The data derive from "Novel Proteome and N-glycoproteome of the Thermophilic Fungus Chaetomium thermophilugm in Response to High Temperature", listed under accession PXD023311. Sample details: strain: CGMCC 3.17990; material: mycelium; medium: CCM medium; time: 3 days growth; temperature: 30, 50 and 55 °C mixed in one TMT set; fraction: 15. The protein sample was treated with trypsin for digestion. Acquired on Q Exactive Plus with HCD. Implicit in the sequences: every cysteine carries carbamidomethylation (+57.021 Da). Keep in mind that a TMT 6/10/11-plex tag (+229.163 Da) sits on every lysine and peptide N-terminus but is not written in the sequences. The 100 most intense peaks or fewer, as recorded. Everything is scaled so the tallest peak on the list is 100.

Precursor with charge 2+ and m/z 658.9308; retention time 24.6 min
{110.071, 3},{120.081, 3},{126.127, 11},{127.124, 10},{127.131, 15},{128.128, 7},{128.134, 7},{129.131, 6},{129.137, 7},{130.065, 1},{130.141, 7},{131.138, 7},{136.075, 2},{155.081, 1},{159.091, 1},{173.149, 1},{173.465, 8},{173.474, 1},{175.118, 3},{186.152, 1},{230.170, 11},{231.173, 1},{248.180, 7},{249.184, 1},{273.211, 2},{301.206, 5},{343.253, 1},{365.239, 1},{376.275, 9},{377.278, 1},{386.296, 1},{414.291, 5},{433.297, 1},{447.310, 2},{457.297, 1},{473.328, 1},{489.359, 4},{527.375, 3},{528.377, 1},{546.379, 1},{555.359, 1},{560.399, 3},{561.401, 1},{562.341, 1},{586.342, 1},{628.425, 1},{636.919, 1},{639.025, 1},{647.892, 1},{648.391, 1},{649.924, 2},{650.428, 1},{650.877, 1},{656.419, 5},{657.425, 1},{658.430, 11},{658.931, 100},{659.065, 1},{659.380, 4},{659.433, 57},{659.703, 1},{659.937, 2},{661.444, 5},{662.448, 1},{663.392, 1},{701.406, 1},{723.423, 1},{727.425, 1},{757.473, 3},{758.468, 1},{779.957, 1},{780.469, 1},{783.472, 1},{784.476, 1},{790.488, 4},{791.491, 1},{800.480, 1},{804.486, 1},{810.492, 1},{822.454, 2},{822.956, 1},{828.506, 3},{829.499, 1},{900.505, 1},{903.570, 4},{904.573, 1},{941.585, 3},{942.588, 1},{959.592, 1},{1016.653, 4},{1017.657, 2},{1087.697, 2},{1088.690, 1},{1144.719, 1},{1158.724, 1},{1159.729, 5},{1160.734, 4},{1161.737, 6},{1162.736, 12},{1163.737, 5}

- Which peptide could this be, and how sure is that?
  ALLETAIK
Confidence: high, 99%

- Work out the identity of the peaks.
  reporter ion: 126.127
reporter ion: 127.124
reporter ion: 127.131
reporter ion: 128.128
reporter ion: 128.134
reporter ion: 129.131
reporter ion: 129.137
reporter ion: 130.141
reporter ion: 131.138
whole tag: 230.170
whole tag M+1: 231.173
a1: 273.211
b1: 301.206
y1: 376.275
y1 M+1: 377.278
a2: 386.296
b2: 414.291
y2: 489.359
b3: 527.375
b3 M+1: 528.377
y3: 560.399
y3 M+1: 561.401
a4: 628.425
parent-H2O^2: 649.924
parent-H2O^2 M+1: 650.428
b4: 656.419
b4 M+1: 657.425
parent^2: 658.931
parent^2 M+1: 659.433
parent^2 M+2: 659.937
y4: 661.444
y4 M+1: 662.448
y5: 790.488
y5 M+1: 791.491
b6-H2O: 810.492
b6: 828.506
y6: 903.570
y6 M+1: 904.573
b7: 941.585
b7 M+1: 942.588
y7: 1016.653
y7 M+1: 1017.657

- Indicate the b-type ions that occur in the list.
  b1, b2, b3, b4, b6 and b7.

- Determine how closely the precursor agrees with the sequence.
  Theory gives m/z 658.9313; the error is then -0.8 ppm.

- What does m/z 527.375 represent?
  m/z 527.375 is labelled b3, which refers to the first 3 residues (ALL), charge 1+.